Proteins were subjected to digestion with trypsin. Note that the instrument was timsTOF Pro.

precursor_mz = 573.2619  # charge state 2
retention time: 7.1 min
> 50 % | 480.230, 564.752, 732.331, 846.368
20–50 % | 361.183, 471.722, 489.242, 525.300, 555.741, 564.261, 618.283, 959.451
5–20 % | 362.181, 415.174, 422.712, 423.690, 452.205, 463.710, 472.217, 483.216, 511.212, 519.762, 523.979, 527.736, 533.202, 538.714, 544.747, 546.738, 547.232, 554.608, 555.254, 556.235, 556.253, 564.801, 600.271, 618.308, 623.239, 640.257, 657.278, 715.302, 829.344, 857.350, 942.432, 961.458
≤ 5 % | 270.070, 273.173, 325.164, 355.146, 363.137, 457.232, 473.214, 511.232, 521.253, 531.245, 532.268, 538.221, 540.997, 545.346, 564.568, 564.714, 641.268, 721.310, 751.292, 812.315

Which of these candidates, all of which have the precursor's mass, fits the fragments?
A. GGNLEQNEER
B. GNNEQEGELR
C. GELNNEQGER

Candidate C: GELNNEQGER.

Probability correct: 0.99
Assignments: 361.183 [y3+]; 489.242 [y4+]; 618.283 [y5+]; 732.331 [y6+]; 846.368 [y7+]; 423.690 [y7++]; 959.451 [y8+]; 480.230 [y8++]; 544.747 [y9++]; 657.278 [b6+]; 472.217 [y4-NH3+]; 600.271 [y5-H2O+]; 715.302 [y6-NH3+]; 829.344 [y7-NH3+]; 415.174 [y7-NH3++]; 942.432 [y8-NH3+]; 471.722 [y8-NH3++]; 511.212 [b5-NH3+]; 640.257 [b6-NH3+]; 564.261 [parent-H2O++]; 564.752 [parent-NH3++]